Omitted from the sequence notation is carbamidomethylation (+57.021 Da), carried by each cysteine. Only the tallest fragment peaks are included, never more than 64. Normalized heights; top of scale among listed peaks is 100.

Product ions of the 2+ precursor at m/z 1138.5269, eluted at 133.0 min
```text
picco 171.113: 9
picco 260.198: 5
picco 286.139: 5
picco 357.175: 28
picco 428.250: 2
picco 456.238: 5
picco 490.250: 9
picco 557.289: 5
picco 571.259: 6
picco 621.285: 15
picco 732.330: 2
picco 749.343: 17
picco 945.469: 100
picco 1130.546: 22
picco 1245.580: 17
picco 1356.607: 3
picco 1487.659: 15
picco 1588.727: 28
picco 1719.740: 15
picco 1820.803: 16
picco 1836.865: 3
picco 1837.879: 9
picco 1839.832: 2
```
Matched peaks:
260.198,y2
490.250,y4
621.285,y5
749.343,y6
945.469,y8
1130.546,y10
1245.580,y11
1487.659,y13
1588.727,y14
1719.740,y15
1820.803,y16
171.113,b2
357.175,b4
456.238,b5
557.289,b6
732.330,y6-NH3
1356.607,y12-NH3
428.250,a5
286.139,internal VAD
Peptide call: AVADVTMTNQDGQPVQMDDLK
Conf.: almost certain, 98%
PTMs: none | Theoretical neutral mass: 2275.0460 Da | Matched intensity: 94% | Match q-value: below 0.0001 | Source protein: Electron transport protein SCO1/SenC (PP_0111, Q88RL8) | Position in protein: 51-71 | Measured neutral mass: 2275.039 Da | Residues the ladder does not order: A1-V2, A3-D4, N9-Q10, G12-Q13, P14-V15, L20-K21

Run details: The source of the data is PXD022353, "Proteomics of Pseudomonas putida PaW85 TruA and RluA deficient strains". Organism(s): Pseudomonas putida KT2440. Sample details: strain: PaW85 (KT2440 isogenic); material: whole cells; genotype: wild type; medium: M9 glucose + casamino acids; time: mid-log phase. The sample was digested using trypsin. Run on LTQ Orbitrap XL.